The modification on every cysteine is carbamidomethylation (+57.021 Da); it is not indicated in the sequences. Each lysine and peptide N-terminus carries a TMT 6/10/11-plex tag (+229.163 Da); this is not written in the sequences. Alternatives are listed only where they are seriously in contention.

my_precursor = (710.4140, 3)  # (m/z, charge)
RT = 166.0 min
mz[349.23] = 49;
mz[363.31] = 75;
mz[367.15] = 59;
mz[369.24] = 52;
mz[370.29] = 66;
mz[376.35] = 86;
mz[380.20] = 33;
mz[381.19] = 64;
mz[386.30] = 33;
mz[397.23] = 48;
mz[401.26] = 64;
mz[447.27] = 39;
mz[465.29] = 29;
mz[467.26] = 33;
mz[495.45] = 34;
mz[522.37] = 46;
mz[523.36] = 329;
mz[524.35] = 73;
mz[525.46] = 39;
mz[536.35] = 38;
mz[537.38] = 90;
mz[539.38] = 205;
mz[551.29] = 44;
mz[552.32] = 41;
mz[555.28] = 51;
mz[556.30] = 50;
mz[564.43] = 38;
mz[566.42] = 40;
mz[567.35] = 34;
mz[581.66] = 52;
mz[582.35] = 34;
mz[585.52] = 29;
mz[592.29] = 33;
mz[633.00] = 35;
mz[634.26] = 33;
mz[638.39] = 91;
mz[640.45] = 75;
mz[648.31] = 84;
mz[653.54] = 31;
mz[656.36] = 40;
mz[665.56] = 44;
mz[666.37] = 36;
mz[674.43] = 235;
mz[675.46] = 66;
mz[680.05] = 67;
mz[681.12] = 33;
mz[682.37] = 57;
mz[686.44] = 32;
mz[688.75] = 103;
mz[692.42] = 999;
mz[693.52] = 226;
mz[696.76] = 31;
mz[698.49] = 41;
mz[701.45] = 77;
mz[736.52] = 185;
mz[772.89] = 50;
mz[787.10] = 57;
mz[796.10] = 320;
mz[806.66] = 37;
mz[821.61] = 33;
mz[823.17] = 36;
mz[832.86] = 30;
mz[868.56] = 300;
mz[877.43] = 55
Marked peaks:
  376.35 y1
  539.38 y2
  640.45 y3
  638.39 b10++
  688.75 b11++
  796.10 b13++
  868.56 b14-H2O++
  736.52 y4-NH3 or b12-H2O++
Candidates, best first:
1. SLQLSAEGFLTLTYK - 0.90
Mods: only the fixed ones; Monoisotopic mass: 2128.2186 Da; Error: +0.8 ppm; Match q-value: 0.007; From protein: Cation-independent mannose-6-phosphate receptor (Igf2r, Q07113); Location: 1004-1018

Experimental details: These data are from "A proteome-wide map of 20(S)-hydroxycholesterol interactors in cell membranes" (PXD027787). Sample: Mus musculus. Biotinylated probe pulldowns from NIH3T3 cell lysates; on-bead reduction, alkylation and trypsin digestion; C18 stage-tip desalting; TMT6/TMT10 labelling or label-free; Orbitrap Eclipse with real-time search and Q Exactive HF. Recorded for this sample: strain: NIH3T3; material: cell lysate; extract: biotinylated 20(S)-hydroxycholesterol probe pulldown; method: TMT6plex labelling, real-time search. Protein cleavage by trypsin. Fragmentation was done with CID. Fragment tolerance: 0.5 m/z.